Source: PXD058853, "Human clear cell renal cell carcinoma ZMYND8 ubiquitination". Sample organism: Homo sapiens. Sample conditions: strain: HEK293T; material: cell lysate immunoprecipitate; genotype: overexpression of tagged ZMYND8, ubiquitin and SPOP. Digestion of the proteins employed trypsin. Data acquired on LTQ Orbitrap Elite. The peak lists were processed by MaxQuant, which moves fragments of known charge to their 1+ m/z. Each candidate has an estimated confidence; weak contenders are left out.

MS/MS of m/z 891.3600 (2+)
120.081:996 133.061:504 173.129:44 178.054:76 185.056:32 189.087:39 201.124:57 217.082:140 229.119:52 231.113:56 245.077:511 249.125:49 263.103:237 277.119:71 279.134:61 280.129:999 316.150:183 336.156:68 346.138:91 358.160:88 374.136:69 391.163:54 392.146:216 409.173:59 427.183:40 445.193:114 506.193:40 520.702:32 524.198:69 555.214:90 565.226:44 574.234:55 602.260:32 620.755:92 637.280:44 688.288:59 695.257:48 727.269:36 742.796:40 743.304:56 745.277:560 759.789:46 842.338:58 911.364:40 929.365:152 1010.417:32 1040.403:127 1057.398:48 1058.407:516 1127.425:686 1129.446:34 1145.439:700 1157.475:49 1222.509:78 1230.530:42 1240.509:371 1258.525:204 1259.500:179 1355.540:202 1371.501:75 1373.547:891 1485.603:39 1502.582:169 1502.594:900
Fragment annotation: 120.08 = imm. F; 133.06 = y1; 173.13 = SI-CO internal; 189.09 = a2; 201.12 = SI internal; 217.08 = b2; 229.12 = ID internal; 231.11 = TF-H2O internal; 245.08 = DE internal; 249.13 = TF internal; 263.10 = y2-NH3; 277.12 = FE internal; 280.13 = y2; 316.15 = SID internal; 336.16 = a3; 346.14 = b3-H2O; 358.16 = IDE internal; 391.16 = y3-H2O; 392.15 = y3-NH3; 409.17 = y3; 445.19 = ESID internal; 506.19 = y4-H2O; 520.70 = b9-H2O(2+); 524.20 = y4; 620.76 = b11-H2O(2+); 637.28 = y5; 727.27 = b6-H2O; 742.80 = b13-H2O(2+); 743.30 = b13-H2O(2+) 13C; 745.28 = b6; 842.34 = b7; 929.37 = b8; 1040.40 = b9-H2O; 1058.41 = b9; 1127.43 = b10-H2O; 1145.44 = b10; 1230.53 = a11; 1240.51 = b11-H2O; 1258.53 = b11; 1355.54 = b12-H2O; 1373.55 = b12; 1502.59 = b13
Suggested sequence: DTFEHDPSESIDEFN
P(correct): 99%
Formula: C76H104N18O32
Theoretical neutral mass: 1780.7064 Da
Intensity explained: 88%
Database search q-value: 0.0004
Precursor neutral mass: 1780.705 Da